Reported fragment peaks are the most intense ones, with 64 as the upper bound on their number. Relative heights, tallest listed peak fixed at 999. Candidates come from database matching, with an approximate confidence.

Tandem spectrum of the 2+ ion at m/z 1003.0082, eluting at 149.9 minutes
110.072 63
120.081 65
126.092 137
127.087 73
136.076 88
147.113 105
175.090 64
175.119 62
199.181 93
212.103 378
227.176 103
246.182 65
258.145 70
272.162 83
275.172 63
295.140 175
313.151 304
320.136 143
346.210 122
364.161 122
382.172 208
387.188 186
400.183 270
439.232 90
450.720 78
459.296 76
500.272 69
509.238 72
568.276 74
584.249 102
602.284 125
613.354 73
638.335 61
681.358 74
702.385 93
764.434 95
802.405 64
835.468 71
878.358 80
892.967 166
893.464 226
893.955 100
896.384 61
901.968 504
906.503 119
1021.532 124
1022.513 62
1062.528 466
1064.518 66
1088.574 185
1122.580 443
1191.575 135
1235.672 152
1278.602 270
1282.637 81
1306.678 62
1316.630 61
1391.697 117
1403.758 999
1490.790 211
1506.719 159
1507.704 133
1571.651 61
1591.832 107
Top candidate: AMPNTSPAITDAASFALAQK
Assignment confidence: 99%
PTMs: none; Elemental formula: C87H141N23O29S; Matched intensity: 55%; From protein: Multifunctional protein CAD (CAD, A0A8V0Y085); Precursor neutral mass: 2004.002 Da; Cleavage: one end was not made by the enzyme; Order not fixed by the main ion series: A1-M2, P3-N4, P7-A8, S14-A16
Annotated peaks:
120.081 imm. F
147.113 y1
175.090 a2
212.103 int. PN
258.145 y2-NH3
275.172 y2
295.140 int. PNT-H2O
313.151 int. PNT
346.210 y3
400.183 int. PNTS
459.296 y4
568.276 int. PNTSPA
584.249 b6-H2O
702.385 y14^2+
764.434 y7
835.468 y8
892.967 y18-H2O^2+
893.464 y18-NH3^2+
901.968 y18^2+
906.503 y9
1021.532 y10
1122.580 y11
1235.672 y12
1403.758 y14
1490.790 y15
1591.832 y16

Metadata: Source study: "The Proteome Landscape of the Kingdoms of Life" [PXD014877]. Digestion of the proteins employed trypsin. The instrument was Q Exactive, and the fragmentation method was HCD.